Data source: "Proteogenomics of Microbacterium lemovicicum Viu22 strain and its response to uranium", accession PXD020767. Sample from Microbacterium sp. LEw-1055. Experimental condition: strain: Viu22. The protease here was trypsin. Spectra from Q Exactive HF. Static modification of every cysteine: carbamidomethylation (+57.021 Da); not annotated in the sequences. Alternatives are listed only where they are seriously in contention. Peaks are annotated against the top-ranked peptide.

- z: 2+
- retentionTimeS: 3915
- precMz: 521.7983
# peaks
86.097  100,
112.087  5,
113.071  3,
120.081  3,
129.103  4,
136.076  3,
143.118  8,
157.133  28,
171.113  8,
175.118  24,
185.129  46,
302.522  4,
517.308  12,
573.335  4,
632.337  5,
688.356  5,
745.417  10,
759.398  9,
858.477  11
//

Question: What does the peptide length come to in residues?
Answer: The peptide has 10 residues.

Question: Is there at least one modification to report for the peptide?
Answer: Nope.

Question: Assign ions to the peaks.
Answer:
ion	m/z
imm(L/I)	86.097
imm(R-NH3)	112.087
AV-CO internal	143.118
a2+	157.133
AV internal	171.113
y1+	175.118
b2+	185.129
y5+	573.335
y6+	688.356
y7+	759.398
y8+	858.477

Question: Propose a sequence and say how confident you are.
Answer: LAVADAVLDR, 99%

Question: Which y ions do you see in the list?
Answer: y1, y5, y6, y7 and y8.

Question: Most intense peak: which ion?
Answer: The signal at m/z 86.097 is annotated imm(L/I): the immonium ion of leucine or isoleucine.

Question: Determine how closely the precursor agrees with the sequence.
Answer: The calculated m/z equals 521.7982; accordingly, the error equals +0.2 ppm.